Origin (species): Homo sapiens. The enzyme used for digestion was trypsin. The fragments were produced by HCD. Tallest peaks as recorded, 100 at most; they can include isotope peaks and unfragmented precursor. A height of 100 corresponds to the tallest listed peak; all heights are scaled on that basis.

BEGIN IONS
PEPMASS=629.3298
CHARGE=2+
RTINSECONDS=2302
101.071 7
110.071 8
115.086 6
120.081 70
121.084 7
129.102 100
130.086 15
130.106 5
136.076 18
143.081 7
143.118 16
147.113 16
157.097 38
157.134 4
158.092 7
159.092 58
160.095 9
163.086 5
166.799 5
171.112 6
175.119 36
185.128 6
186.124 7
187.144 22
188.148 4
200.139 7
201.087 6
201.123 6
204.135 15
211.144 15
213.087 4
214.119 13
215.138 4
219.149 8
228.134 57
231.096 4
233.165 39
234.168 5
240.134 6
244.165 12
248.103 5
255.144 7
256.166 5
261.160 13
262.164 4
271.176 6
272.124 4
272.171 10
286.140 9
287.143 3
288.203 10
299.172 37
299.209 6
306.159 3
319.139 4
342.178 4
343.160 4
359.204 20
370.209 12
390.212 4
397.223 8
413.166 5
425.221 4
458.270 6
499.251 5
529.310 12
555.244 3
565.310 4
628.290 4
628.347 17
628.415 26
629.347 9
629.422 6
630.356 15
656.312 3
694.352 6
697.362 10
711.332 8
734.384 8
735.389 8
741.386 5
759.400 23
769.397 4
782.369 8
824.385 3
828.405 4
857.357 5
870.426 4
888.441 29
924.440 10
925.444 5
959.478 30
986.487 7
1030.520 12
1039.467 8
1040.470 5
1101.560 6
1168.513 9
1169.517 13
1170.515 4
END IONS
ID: [Carbamyl]-LAAAEETAVSPR
Probability correct: 99%
Lower-ranked matches: none close
Monoisotopic mass: 1256.6361 Da; Mass error: +7.1 ppm; Explained intensity: 47%; From protein: Protein PAXX (PAXX, Q9BUH6); Position in protein: 139-150; Taxon: Homo sapiens; Neutral mass: 1256.645 Da; Order taken from the database: E6-T7
Fragment matches: a1 (129.102) | b2 (228.134) | b1 (157.097) | b3 (299.172) | y1 (175.119) | y9 (959.478) | y8 (888.441) | y7 (759.400) | y3 (359.204) | internal AV-CO (143.118) | internal AAA (214.119) | y10 (1030.520) | b4 (370.209) | y5 (529.310) | y2 (272.171) | b7-H2O (711.332) | b8-H2O (782.369) | internal AA (143.081) | y2-NH3 (255.144) | a2 (200.139) | b10 (986.487) | y1-NH3 (158.092) | y4 (458.270) | a3 (271.176) | internal AE (201.087) | internal AV (171.112) | y11 (1101.560) | internal AA-CO (115.086) | a1 13C (130.106) | b5 (499.251) | y7-H2O (741.386) | y3-NH3 (342.178) | y8-H2O (870.426) | internal AAE (272.124) | internal ET-H2O (213.087) | internal AAAE (343.160) | internal ET (231.096)